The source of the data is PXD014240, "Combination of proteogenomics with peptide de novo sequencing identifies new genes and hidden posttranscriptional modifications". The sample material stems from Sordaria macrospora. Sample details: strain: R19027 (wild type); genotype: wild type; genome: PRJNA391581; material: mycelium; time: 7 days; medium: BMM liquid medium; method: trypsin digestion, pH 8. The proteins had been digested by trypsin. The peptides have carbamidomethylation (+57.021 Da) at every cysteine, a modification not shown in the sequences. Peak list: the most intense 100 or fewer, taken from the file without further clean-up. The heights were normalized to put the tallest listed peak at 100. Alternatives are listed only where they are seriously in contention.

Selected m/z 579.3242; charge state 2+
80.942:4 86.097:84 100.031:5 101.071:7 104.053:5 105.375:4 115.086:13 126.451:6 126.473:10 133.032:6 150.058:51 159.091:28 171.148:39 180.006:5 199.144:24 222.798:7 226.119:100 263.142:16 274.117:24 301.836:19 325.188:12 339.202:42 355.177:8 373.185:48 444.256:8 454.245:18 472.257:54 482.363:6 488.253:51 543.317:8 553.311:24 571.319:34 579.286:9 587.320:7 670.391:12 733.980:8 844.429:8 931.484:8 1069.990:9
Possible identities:
1. VVSWVVPQLM [high, 99%]
PTMs: none
Calculated mass: 1156.6315 Da
Mass error: +2.1 ppm
Intensity explained: 84%
Cleavages seen: 6 of 9
Protein match: Uncharacterized protein (SMACR_02856, A0A8S8ZPR3)
Protein's organism: Sordaria macrospora
Measured neutral mass: 1156.634 Da
Peptide ends: one end was not made by the enzyme
Residues the ladder does not order: S3-W4, P7-Q8
Matched peaks:
  86.097 immonium L/I
  101.071 immonium Q
  104.053 immonium M
  150.058 y1
  159.091 immonium W
  171.148 a2
  199.144 b2
  226.119 PQ internal
  263.142 y2
  274.117 SW internal
  325.188 VPQ internal
  339.202 PQL internal
  355.177 VSW-H2O internal
  373.185 VSW internal
  444.256 a4
  454.245 b4-H2O
  472.257 b4
  488.253 y4
  553.311 b5-H2O
  571.319 b5
  587.320 y5
  670.391 b6